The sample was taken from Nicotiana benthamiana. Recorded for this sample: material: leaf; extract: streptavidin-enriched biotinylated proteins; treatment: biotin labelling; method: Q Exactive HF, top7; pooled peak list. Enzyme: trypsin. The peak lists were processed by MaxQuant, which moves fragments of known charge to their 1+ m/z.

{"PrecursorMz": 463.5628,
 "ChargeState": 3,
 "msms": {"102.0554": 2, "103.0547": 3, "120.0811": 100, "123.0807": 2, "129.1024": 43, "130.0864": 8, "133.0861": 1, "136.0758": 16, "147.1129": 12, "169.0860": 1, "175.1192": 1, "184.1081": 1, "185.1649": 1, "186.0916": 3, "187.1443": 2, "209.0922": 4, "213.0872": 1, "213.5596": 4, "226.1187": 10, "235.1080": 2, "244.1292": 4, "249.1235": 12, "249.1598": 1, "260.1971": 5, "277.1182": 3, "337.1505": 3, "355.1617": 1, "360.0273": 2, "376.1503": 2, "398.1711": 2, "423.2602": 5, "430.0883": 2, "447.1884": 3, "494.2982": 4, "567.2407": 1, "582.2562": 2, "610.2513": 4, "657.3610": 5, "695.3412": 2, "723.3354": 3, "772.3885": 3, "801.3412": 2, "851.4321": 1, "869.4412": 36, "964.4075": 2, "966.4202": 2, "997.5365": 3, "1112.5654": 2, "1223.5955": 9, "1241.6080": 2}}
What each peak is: y1 at 147.1129, y2 at 260.1971, y3 at 423.2602, y4 at 494.2982, y5 at 657.3610, y6 at 772.3885, y7 at 869.4412, y8 at 997.5365, y9 at 1112.5654, y10 at 1241.6080, b2 at 277.1182, b8 at 966.4202, y1-18 at 129.1024, y1-17 at 130.0864, y7-18 at 851.4321, y10-18 at 1223.5955, a2 at 249.1235, int PD at 213.0872, int YA at 235.1080, int DK at 244.1292, int PDY at 376.1503, int YAY at 398.1711, int PDYA at 447.1884, int PDYAY at 610.2513, int PDYAYL at 723.3354, immonium E at 102.0554, immonium F at 120.0811, immonium Y at 136.0758
Proposed peptides:
#1 FEDKPDYAYLK (secure, 99%)
Formula: C66H93N13O20
Error: +0.4 ppm
Measured neutral mass: 1387.667 Da
Residues whose order the peaks leave open: none